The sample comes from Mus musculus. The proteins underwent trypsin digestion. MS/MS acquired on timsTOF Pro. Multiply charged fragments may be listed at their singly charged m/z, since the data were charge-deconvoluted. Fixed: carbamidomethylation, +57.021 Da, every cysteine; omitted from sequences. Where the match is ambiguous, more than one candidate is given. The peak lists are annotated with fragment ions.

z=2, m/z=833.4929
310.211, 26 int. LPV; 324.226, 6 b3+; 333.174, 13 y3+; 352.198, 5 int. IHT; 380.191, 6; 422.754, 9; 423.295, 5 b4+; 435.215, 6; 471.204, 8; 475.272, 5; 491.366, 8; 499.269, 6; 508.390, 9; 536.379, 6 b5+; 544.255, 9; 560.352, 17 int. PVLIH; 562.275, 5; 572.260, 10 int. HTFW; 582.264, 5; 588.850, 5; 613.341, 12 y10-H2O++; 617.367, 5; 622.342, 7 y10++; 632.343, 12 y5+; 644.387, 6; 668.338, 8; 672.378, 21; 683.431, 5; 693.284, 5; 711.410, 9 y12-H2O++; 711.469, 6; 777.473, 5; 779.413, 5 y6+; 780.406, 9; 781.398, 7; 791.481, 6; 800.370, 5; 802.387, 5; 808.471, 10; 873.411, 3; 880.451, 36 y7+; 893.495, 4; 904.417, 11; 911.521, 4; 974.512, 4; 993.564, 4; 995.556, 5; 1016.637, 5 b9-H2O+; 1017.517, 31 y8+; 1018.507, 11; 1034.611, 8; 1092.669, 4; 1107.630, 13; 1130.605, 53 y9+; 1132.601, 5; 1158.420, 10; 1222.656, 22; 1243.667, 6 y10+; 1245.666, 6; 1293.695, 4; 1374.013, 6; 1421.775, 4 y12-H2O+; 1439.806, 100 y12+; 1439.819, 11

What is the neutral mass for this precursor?
Result 1664.971 Da; calc: (m/z − 1.00728) × 2.

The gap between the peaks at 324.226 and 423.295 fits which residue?
A gap of 99.069 fits valine (V), residue mass 99.068.

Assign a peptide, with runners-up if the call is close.
LLPVLIHTFWIDAK
Estimated confidence: 99%

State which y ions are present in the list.
y3, y5, y6, y7, y8, y9, y10 and y12.

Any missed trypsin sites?
No missed sites.

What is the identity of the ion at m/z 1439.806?
The peak at m/z 1439.806 belongs to y12+, i.e. the last 12 residues (PVLIHTFWIDAK), charge 1+.

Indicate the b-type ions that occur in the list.
b3, b4 and b5.